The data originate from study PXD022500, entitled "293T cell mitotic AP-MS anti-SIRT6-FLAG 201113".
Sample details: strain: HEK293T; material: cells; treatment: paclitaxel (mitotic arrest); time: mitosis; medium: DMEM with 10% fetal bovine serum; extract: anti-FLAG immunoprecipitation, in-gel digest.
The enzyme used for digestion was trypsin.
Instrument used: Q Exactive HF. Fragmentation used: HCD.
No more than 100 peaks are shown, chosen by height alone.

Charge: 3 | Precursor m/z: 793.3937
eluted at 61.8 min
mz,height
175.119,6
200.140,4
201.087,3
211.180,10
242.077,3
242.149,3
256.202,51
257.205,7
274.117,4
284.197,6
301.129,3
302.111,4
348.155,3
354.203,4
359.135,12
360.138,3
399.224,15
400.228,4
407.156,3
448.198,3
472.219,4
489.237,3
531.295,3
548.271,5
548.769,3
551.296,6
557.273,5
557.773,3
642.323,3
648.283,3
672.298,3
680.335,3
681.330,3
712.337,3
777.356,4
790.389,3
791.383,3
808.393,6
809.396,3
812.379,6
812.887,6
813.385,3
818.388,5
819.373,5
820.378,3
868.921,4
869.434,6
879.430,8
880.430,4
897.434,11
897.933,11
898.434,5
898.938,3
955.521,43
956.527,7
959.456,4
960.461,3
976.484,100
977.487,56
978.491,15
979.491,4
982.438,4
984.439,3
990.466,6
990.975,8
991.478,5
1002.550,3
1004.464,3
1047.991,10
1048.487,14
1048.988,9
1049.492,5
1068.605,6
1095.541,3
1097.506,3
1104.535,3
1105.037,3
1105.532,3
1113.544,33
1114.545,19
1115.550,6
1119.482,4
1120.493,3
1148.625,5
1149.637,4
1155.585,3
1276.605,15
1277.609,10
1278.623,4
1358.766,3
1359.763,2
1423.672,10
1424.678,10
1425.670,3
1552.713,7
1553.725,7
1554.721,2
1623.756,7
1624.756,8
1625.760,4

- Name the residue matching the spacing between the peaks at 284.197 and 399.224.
  The step is 115.027; aspartate (D) has residue mass 115.027 and matches it.

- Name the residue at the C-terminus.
  That is arginine (R).

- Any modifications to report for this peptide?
  Yes. To report: carbamidomethylation on the N-terminus.

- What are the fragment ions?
  175.119 [y1 +R] | 551.296 [y4 +YNV] | 680.335 [y5 +E] | 808.393 [y6 +Q] | 879.430 [y7 +A] | 976.484 [y8 +P] | 1113.544 [y9 +H] | 557.273 [y9++] | 1276.605 [y10 +Y] | 1423.672 [y11 +F] | 712.337 [y11++] | 1552.713 [y12 +E] | 1623.756 [y13 +A] | 812.379 [y13++] | 868.921 [y14++ +L] | 897.434 [y15++ +G] | 990.466 [y16++ +W] | 1047.991 [y17++ +D] | 1104.535 [y18++ +I] | 284.197 [b2 +[Carbamidomethyl]-LI] | 399.224 [b3 +D] | 642.323 [b5 +WG] | 790.389 [y6-H2O] | 959.456 [y8-NH3] | 1095.541 [y9-H2O] | 548.271 [y9-H2O++] | 256.202 [a2] | 201.087 [internal AE] | 242.149 [internal GLA] | 274.117 [internal DW-CO] | 301.129 [internal YH] | 302.111 [internal DW] | 348.155 [internal AEF] | 359.135 [internal DWG] | 407.156 [internal EYN] | 448.198 [internal FYH] | 472.219 [internal IDWG] | 257.205 [a2 13C] | 360.138 [internal DWG 13C] | 400.228 [b3 13C] | 548.769 [y9-H2O++ 13C] | 557.773 [y9++ 13C] | 809.396 [y6 13C] | 812.887 [y13++ 13C] | 813.385 [y13++ 13C2] | 880.430 [y7 13C] | 897.933 [y15++ 13C] | 898.434 [y15++ 13C2] | 898.938 [y15++ 13C3] | 960.461 [y8-NH3 13C] | 977.487 [y8 13C] | 978.491 [y8 13C2] | 979.491 [y8 13C3] | 990.975 [y16++ 13C] | 991.478 [y16++ 13C2] | 1048.487 [y17++ 13C] | 1048.988 [y17++ 13C2] | 1049.492 [y17++ 13C3] | 1105.037 [y18++ 13C] | 1105.532 [y18++ 13C2] | 1114.545 [y9 13C] | 1115.550 [y9 13C2] | 1277.609 [y10 13C] | 1424.678 [y11 13C] | 1425.670 [y11 13C2] | 1553.725 [y12 13C] | 1554.721 [y12 13C2] | 1624.756 [y13 13C] | 1625.760 [y13 13C2]

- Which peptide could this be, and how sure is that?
  [Carbamidomethyl]-LIDWGLAEFYHPAQEYNVR, probable

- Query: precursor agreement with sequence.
  Calculated m/z: 793.3903; error: +4.3 ppm.

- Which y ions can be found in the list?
  y1, y4, y5, y6, y7, y8, y9, y10, y11, y12, y13, y14, y15, y16, y17 and y18.